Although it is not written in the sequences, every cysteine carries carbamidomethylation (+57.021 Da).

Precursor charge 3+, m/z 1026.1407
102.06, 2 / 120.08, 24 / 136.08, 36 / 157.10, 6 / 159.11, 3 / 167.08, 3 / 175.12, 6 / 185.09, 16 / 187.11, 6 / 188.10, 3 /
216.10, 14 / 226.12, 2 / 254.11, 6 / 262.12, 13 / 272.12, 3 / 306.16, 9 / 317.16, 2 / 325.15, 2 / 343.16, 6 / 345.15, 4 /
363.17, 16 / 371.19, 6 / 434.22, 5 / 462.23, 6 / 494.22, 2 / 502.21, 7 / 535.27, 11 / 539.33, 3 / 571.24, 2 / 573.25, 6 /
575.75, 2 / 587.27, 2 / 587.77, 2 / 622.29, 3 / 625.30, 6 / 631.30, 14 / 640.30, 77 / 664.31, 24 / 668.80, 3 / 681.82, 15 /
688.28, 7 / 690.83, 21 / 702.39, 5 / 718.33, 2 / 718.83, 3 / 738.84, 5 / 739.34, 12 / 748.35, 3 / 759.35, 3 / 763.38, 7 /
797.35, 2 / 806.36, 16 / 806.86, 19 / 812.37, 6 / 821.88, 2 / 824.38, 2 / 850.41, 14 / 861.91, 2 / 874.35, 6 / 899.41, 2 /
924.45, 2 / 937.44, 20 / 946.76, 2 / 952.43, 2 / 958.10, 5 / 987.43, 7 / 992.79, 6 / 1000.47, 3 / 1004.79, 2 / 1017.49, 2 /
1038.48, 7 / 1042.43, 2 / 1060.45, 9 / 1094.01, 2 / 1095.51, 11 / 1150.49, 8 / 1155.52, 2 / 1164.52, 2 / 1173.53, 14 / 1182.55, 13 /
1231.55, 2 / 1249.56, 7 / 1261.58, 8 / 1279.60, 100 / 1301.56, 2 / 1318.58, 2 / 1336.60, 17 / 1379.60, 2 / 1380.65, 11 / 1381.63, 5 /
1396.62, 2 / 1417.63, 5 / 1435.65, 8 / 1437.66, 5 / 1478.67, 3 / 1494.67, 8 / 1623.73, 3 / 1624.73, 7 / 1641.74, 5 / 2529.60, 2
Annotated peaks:
* 175.12 = y1
* 306.16 = y2
* 434.22 = y3
* 535.27 = y4
* 664.31 = y5
* 763.38 = y6
* 850.41 = y7
* 937.44 = y8
* 1038.48 = y9
* 1095.51 = y10
* 1182.55 = y11
* 1279.60 = y12
* 640.30 = y12^2
* 1380.65 = y13
* 690.83 = y13^2
* 1494.67 = y14
* 1641.74 = y15
* 187.11 = b2
* 371.19 = b4
* 759.35 = b8
* 1060.45 = b11
* 1173.53 = b12
* 1336.60 = b13
* 1435.65 = b14
* 1164.52 = y11-H2O
* 1261.58 = y12-H2O
* 631.30 = y12-H2O^2
* 681.82 = y13-H2O^2
* 738.84 = y14-H2O^2
* 1623.73 = y15-H2O
* 1624.73 = y15-NH3
* 812.37 = y15-H2O^2
* 861.91 = y16-H2O^2
* 1000.47 = y18-NH3^2
* 1042.43 = b11-H2O
* 1155.52 = b12-H2O
* 1318.58 = b13-H2O
* 1417.63 = b14-H2O
* 159.11 = a2
* 157.10 = int. SP-CO
* 167.08 = int. SP-H2O
* 185.09 = int. SP
* 188.10 = int. NT-CO
* 216.10 = int. NT
* 254.11 = int. SPS-H2O
* 262.12 = int. FN
* 272.12 = int. SPS
* 343.16 = int. TPSG
* 345.15 = int. FNT-H2O
* 363.17 = int. FNT
* 462.23 = int. VFNT
* 502.21 = int. PSSTE
* 573.25 = int. PSSTEA
* 102.06 = imm E
* 120.08 = imm F
* 136.08 = imm Y
ID: VSPSSTEADGELYVFNTPSGTSSVETQMR - very high
Modified residues: none
Chemical formula: C129H202N34O51S
Intensity explained: 78%
Cleavages seen: 21 of 28
Protein: GRB2-associated-binding protein 1 (GAB1, Q13480)
Order not shown by the fragments: V1-S2, P3-S4, S5-A8, D9-E11

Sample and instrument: The specimen is from Homo sapiens. Recorded for this sample: strain: K562; material: cytoplasmic fraction; extract: total protein; method: nanoLC-MS/MS Q Exactive Plus, data-dependent. The digest was prepared with trypsin. Fragmentation technique: HCD.